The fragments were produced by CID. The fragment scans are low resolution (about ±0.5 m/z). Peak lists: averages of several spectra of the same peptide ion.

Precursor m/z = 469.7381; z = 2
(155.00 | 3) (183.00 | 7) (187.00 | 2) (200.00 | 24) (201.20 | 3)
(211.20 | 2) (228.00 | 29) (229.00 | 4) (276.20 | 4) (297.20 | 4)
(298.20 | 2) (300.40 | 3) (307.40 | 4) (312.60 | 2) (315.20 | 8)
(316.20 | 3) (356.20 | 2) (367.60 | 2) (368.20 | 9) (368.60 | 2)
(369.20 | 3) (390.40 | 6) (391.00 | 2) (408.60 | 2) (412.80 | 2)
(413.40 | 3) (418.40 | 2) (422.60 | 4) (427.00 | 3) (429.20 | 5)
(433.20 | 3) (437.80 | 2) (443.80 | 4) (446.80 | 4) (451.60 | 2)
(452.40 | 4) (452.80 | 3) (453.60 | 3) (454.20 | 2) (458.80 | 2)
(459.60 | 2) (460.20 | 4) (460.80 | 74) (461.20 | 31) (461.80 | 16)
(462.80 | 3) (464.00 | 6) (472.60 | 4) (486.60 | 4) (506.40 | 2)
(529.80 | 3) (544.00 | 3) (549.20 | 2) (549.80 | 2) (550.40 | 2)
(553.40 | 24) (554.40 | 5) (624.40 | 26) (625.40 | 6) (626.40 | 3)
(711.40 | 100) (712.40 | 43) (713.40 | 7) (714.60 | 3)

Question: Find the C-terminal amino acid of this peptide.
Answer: R, that is, arginine.

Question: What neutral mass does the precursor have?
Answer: Computed: 937.462 Da. Method: (m/z − 1.00728) × 2.

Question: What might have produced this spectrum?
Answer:
* NLSAYNTR (prob. 0.99)

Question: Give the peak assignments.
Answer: 276.20 y2, 390.40 y3, 553.40 y4, 624.40 y5, 711.40 y6, 228.00 b2, 315.20 b3, 211.20 b2-NH3, 297.20 b3-H2O, 368.20 b4-H2O, 460.80 precursor-H2O(2+), 554.40 y4 M+1, 625.40 y5 M+1, 712.40 y6 M+1

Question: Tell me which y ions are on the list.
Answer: y2, y3, y4, y5 and y6.